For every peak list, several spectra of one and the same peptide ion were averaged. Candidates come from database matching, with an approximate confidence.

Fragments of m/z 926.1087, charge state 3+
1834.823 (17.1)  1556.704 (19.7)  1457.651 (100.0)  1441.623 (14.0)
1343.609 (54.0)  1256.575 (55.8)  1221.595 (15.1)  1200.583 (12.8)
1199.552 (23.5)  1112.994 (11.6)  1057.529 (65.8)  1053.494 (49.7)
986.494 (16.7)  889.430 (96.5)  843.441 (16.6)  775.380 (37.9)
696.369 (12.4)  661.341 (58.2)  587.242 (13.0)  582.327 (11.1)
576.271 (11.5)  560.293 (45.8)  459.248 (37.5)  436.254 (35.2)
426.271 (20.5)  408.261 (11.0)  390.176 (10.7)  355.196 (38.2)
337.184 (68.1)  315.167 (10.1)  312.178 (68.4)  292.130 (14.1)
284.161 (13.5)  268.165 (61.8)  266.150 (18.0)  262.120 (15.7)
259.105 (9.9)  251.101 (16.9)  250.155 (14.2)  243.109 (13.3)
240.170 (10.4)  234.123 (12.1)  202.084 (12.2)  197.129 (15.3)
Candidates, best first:
- APVSVQNFVDYVNSGFYNNTTFHR (favoured)
- APVSVQNFVN[Deamidated]YVNSGFYNNTTFHR (outside chance)
Fragment assignments, assuming the first: 197.129 (internal-PV), 202.084 (internal-NS), 234.123 (internal-NF-CO), 240.170 (a3), 243.109 (internal-QN), 250.155 (b3-H2O), 259.105 (internal-NSG), 262.120 (internal-NF), 266.150 (internal-PVS-H2O), 268.165 (b3), 284.161 (internal-PVS), 292.130 (internal-SGF), 312.178 (y2), 315.167 (internal-SVQ), 337.184 (b4-H2O), 355.196 (b4), 390.176 (internal-QNF), 436.254 (b5-H2O), 459.248 (y3), 560.293 (y4), 582.327 (b6), 661.341 (y5), 696.369 (b7), 775.380 (y6), 843.441 (b8), 889.430 (y7), 1057.529 (b10), 1199.552 (y9), 1256.575 (y10), 1343.609 (y11), 1457.651 (y12), 1556.704 (y13), 1834.823 (y15)

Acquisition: Derived from Escherichia coli. Note that fragmentation was by HCD.